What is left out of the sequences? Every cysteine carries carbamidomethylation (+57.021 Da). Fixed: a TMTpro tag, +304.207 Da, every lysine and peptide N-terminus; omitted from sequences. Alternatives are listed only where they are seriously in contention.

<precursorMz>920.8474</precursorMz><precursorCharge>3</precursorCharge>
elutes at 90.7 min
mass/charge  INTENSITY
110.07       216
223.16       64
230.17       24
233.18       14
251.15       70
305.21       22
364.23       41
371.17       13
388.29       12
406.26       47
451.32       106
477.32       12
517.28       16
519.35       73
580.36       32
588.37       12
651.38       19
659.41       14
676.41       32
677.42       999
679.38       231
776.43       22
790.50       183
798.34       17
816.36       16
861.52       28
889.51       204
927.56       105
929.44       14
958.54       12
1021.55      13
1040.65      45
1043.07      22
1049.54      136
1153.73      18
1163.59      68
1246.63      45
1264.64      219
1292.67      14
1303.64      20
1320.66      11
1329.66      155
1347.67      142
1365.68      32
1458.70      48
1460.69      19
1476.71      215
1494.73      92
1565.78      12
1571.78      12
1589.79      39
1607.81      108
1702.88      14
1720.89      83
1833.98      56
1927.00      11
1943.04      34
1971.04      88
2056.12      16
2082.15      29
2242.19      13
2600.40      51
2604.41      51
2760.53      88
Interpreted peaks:
y1 +K	451.32
y2 +E	580.36
y3 +P	677.42
y4 +I	790.50
y5 +H	927.56
y6 +L	1040.65
y7 +L	1153.73
y15	2082.15
y16 +C	2242.19
b1 +T	406.26
b2 +I	519.35
b3 +C	679.38
b4 +P	776.43
b5 +L	889.51
b6 +C	1049.54
b7 +N	1163.59
b8 +T	1264.64
b9 +T	1365.68
b10 +E	1494.73
b11 +L	1607.81
b12 +L	1720.89
b13 +L	1833.98
b14 +H	1971.04
y3-H2O	659.41
b8-H2O	1246.63
b9-H2O	1347.67
b10-H2O	1476.71
b11-H2O	1589.79
b12-H2O	1702.88
a3	651.38
a5	861.52
a6	1021.55
a14	1943.04
prec	2760.53
LH-CO internal	223.16
LH internal	251.15
LLH internal	364.23
ICP internal	371.17
LLLH internal	477.32
imm H	110.07
whole tag	305.21
Proposed peptide: TICPLCNTTELLLHIPEK, probability 0.99
Formula: C110[13C]14H208N26[15N]4O35S2
Precursor error: -0.3 ppm
Bonds covered: 17 of 17

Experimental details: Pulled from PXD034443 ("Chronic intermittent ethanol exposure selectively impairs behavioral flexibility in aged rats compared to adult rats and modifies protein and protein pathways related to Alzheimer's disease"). organism=Rattus norvegicus. The sample: material: hippocampus; time: young adult (8 weeks old at start); tmt mix: ethanol gavage and water gavage rats; fraction: 10. Protease used: trypsin. The peptides were measured on Q Exactive HF.